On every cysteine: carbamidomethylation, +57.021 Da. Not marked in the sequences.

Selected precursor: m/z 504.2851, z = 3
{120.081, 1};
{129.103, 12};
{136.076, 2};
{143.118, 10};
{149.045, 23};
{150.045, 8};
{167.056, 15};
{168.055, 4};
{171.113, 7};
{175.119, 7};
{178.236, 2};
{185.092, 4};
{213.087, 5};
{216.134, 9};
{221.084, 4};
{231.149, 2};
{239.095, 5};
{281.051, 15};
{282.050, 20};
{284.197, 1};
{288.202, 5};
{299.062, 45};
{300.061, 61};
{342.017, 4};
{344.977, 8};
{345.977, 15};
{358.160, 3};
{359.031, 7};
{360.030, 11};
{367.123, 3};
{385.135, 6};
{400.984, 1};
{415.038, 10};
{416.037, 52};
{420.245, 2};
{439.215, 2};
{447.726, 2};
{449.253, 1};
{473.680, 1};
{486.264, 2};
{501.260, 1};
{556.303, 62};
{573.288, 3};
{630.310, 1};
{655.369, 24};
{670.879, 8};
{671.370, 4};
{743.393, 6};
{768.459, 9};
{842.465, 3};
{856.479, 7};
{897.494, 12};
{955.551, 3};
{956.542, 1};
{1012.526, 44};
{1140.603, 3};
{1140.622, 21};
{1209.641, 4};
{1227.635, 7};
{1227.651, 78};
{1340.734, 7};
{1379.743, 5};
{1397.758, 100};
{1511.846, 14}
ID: IGISKDELVHMLR
Probability correct: 0.99
Theoretical neutral mass: 1509.8337 Da | Explained intensity: 53% | Cleavages seen: 11 of 12 | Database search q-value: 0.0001 | Neutral mass: 1509.833 Da | Order not shown by the fragments: H10-M11
Marked peaks:
m/z 143.118: a2
m/z 171.113: b2
m/z 175.119: y1
m/z 216.134: SK internal
m/z 284.197: b3
m/z 288.202: y2
m/z 358.160: DEL internal
m/z 449.253: y7^2
m/z 556.303: y4
m/z 655.369: y5
m/z 670.879: y11^2
m/z 743.393: b7
m/z 768.459: y6
m/z 856.479: b8
m/z 897.494: y7
m/z 955.551: b9
m/z 1012.526: y8
m/z 1140.622: y9
m/z 1209.641: y10-H2O
m/z 1227.651: y10
m/z 1340.734: y11
m/z 1379.743: y12-H2O
m/z 1397.758: y12

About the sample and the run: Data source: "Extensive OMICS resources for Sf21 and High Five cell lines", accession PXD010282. Species in the dataset: Spodoptera frugiperda and Trichoplusia ni. Sample conditions: strain: High Five; material: cells; extract: tryptic peptides, high pH reversed-phase prefractionated; method: MaxQuant Andromeda peak list, HCD FTMS. Protease used: trypsin. Fragment m/z values are singly charged equivalents where a charge could be assigned, and as recorded otherwise.